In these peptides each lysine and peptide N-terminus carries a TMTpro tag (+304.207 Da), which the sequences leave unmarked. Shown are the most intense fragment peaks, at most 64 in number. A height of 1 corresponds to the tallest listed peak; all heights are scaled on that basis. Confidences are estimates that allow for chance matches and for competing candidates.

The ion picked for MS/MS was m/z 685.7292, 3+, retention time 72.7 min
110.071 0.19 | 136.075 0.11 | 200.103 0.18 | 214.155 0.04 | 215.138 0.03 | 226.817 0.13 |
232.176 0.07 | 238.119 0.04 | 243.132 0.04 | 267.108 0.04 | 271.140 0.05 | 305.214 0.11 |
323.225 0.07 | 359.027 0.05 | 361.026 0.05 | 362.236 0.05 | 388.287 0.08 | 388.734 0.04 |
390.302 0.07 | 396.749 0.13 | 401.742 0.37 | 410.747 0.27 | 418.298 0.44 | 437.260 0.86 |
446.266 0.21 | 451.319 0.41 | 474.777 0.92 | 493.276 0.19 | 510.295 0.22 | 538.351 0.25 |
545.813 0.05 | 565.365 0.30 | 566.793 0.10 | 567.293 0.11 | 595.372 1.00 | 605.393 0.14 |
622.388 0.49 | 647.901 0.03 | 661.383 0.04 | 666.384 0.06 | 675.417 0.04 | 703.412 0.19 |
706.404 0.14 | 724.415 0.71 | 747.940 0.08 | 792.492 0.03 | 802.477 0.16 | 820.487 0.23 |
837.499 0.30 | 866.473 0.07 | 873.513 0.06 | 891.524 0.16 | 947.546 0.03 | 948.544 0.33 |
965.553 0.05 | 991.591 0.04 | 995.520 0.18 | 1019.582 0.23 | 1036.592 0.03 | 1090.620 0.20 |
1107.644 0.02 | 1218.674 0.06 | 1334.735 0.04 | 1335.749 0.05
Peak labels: y1 +K (451.319), y2 +S (538.351), y3 +G (595.372), y4 +E (724.415), y5 +L (837.499), y6 +Q (965.553), y7 +A (1036.592), b1 +I (418.298), b2 +F (565.365), b3 +G (622.388), b5 +PT (820.487), b6 +A (891.524), b7 +G (948.544), b8 +A (1019.582), b9 +A (1090.620), b10 +Q (1218.674), y4-18 (706.404), y6-18 (947.546), b5-18 (802.477), b6-18 (873.513), a1 (390.302), a5 (792.492), a8 (991.591), internal AQ (200.103), internal LE-28 (215.138), internal LE (243.132), internal AAQ (271.140), intact tag (305.214)
Possible sequences:
  IFGPTAGAAQLEGSK 0.99
Modifications: only the fixed ones
Formula: C80[13C]14H153N19[15N]4O27
Monoisotopic mass: 2054.1657 Da
Share of listed intensity explained: 54%
Order taken from the database: P4-T5

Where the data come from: enzyme=trypsin. Tandem mass spectra were obtained on Orbitrap Fusion Lumos.